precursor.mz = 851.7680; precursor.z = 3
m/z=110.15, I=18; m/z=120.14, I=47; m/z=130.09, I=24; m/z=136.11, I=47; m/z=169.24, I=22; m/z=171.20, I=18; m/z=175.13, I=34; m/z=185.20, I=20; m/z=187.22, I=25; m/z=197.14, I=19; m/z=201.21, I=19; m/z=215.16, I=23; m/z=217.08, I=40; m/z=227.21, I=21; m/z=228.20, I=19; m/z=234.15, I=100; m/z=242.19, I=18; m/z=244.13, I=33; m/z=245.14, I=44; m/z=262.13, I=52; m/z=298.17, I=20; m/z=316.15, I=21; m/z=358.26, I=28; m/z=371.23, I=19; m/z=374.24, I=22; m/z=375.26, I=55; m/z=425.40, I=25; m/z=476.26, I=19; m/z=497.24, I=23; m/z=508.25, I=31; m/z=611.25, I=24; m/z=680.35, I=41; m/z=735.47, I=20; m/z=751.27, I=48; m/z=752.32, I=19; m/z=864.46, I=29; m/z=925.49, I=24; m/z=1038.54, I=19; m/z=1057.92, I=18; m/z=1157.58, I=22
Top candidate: NFLTTLLFSHGTPM[Oxidation]LLAGDEFGR - probable
Modified residues: oxidation on M14
Molecular formula: C116H177N29O34S
Precursor error: +3.5 ppm
Share of listed intensity explained: 57%
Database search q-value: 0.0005
Measured neutral mass: 2552.282 Da
Residues whose order the peaks leave open: N1-F2, T5-T12, P13-L15, G18-D19, E20-G22
Fragment ions: 110.15 immonium H, 120.14 immonium F, 175.13 y1, 215.16 y2-NH3, 234.15 a2, 244.13 b2-H2O, 245.14 b2-NH3, 262.13 b2, 358.26 b3-NH3, 375.26 b3, 476.26 b4, 508.25 y4, 611.25 y11++, 680.35 y6, 751.27 y7, 752.32 y7 13C, 864.46 y8, 1157.58 b10-NH3

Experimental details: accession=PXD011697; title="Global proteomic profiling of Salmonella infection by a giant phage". Sample source (organism): Salmonella phage SPN3US. Experimental condition: material: cells; medium: M9CA medium with glucose. The protease here was trypsin. The data come from Orbitrap Fusion Lumos. Fragment m/z values are accurate only to about 0.5.